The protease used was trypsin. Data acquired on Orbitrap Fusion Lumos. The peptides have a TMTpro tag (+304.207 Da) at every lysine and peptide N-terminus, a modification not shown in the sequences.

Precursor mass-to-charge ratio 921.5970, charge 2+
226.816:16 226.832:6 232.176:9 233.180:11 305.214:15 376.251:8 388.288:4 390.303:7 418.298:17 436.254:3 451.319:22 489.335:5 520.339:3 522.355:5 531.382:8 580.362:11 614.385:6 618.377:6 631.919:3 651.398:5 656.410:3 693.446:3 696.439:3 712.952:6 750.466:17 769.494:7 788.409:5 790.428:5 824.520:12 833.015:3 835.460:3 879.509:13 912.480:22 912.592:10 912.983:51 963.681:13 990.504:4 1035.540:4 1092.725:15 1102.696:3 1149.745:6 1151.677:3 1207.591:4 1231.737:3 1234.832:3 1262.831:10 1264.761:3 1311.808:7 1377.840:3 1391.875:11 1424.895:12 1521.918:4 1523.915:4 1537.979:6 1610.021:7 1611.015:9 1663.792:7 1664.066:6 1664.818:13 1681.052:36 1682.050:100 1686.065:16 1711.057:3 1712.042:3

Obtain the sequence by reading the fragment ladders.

The precursor has m/z 921.5970 and charge 2+, which gives a neutral mass of 1841.179 Da.

From the C-terminus, the y series, with water plus one proton (19.018) as its origin:
y1 451.319: +432.301 = K(+304.21)
y2 580.362: +129.043 = E
y3 693.446: +113.084 = L/I
y4 750.466: +57.020 = G
y5 879.509: +129.043 = E
y6 1311.808: +432.299 = K(+304.21)
y7 1424.895: +113.087 = L/I
What is left from the last y ion to MH+: 417.29 = L/I with the terminal +304.21

Here is the b series, read from the N-terminus and starting from a proton (1.007):
b1 418.298: +417.291 = L/I with the terminal +304.21
b2 531.382: +113.084 = L/I
b3 963.681: +432.299 = K(+304.21)
b4 1092.725: +129.044 = E
b5 1149.745: +57.020 = G
b6 1262.831: +113.086 = L/I
b7 1391.875: +129.044 = E
Going from the last b ion to the whole peptide (MH+ minus water): 432.30 = K(+304.21)

Match = ILKEGIEK, mass (calc.) = 1841.181 Da. The ladders do not distinguish L from I.

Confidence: 99%
Labelled peaks: 451.319 [y1]; 580.362 [y2]; 693.446 [y3]; 750.466 [y4]; 879.509 [y5]; 1311.808 [y6]; 656.410 [y6++]; 1424.895 [y7]; 712.952 [y7++]; 418.298 [b1]; 531.382 [b2]; 963.681 [b3]; 1092.725 [b4]; 1149.745 [b5]; 1262.831 [b6]; 631.919 [b6++]; 1391.875 [b7]; 696.439 [b7++]; 390.303 [a1]; 1234.832 [a6]; 912.592 [prec-H2O++]; 305.214 [intact tag]